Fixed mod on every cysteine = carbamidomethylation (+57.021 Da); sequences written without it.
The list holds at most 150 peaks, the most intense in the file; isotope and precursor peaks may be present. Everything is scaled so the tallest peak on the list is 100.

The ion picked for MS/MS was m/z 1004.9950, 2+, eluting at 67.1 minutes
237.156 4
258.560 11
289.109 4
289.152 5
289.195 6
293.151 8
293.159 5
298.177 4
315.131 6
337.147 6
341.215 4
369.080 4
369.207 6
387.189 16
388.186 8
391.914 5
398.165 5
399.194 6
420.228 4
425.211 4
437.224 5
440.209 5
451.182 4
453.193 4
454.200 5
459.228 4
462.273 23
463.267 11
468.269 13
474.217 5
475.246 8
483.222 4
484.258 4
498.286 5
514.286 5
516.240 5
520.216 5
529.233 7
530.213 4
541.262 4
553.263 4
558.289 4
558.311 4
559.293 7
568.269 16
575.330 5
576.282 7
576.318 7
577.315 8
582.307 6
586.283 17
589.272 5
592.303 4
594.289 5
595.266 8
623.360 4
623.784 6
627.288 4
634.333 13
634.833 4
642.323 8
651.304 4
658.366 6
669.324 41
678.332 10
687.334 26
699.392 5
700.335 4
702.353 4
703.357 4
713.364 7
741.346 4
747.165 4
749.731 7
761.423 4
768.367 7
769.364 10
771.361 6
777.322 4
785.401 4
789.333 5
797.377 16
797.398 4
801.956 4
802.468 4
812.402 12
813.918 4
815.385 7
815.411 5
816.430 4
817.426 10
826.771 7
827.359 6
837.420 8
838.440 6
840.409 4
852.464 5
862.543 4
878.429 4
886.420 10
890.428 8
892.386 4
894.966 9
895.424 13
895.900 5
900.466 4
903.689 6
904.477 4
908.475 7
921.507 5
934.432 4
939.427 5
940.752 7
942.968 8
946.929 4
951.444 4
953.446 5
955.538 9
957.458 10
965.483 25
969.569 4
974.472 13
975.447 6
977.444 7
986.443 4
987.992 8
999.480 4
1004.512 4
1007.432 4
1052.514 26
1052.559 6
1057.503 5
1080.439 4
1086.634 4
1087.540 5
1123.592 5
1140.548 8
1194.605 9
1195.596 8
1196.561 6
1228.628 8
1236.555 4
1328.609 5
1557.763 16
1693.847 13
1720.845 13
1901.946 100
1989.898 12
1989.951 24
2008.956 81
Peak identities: 387.189 b(4), 440.209 b(5)-H2O, 462.273 y(4), 558.289 a(6), 559.293 y(5)-NH3, 568.269 b(6)-H2O, 576.318 y(5), 586.283 b(6), 669.324 b(7)-H2O, 687.334 b(7), 703.357 y(15)-H2O^2, 797.377 b(8)-H2O, 815.385 b(8), 837.420 y(8), 886.420 b(9), 908.475 y(9), 957.458 b(10), 965.483 y(10), 1052.514 y(11), 1194.605 y(13), 1693.847 y(18)
Sequences that fit:
1) SVEAAQTQAASGAGGFNPFAK | 99%
Modified residues: none; Molecular formula: C87H133N25O30; Error: +5.2 ppm; Explained intensity: 24%; From protein: Heat shock protein sti1 homolog (sti1, Q9USI5); Location: 112-132; Protein's organism: Schizosaccharomyces pombe; Observed mass: 2007.975 Da

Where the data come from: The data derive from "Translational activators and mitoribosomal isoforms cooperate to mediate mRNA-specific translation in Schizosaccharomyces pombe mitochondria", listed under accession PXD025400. In terms of species, the sample is from Schizosaccharomyces pombe 927. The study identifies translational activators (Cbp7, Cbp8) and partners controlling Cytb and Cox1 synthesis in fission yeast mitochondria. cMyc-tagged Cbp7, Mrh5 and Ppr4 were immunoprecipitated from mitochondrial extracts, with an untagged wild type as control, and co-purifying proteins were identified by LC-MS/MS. Sample details: material: mitochondria; extract: anti-cMyc immunoprecipitate. enzyme=trypsin. Analysis was carried out on timsTOF Pro.